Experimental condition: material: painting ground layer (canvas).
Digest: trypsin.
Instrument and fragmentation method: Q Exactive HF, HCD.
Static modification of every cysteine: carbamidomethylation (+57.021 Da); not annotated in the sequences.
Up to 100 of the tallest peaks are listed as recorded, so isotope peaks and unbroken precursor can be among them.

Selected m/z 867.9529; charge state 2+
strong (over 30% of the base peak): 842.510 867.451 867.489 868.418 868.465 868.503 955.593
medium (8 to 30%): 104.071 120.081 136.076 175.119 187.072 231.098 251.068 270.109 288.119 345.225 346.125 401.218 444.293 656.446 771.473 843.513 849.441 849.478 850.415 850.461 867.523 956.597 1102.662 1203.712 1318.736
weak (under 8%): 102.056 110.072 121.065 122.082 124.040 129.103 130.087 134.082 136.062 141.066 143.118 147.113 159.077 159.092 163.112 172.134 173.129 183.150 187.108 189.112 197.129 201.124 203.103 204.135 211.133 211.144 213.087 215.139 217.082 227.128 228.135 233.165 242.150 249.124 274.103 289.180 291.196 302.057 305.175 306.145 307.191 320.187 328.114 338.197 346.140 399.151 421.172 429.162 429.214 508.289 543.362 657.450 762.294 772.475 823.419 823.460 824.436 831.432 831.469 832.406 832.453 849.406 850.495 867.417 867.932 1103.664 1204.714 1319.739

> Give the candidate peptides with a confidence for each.
1) GETEDTFIADLVVGLR, 0.99

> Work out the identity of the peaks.
102.056 (immonium E), 120.081 (immonium F), 159.077 (a2), 175.119 (y1), 187.072 (b2), 270.109 (b3-18), 288.119 (b3), 328.114 (internal TED-18), 345.225 (y3), 346.125 (internal TED), 399.151 (b4-18), 444.293 (y4), 543.362 (y5), 656.446 (y6), 657.450 (y6 M+1), 762.294 (b7-18), 771.473 (y7), 772.475 (y7 M+1), 842.510 (y8), 843.513 (y8 M+1), 955.593 (y9), 956.597 (y9 M+1), 1102.662 (y10), 1103.664 (y10 M+1), 1203.712 (y11), 1204.714 (y11 M+1), 1318.736 (y12), 1319.739 (y12 M+1)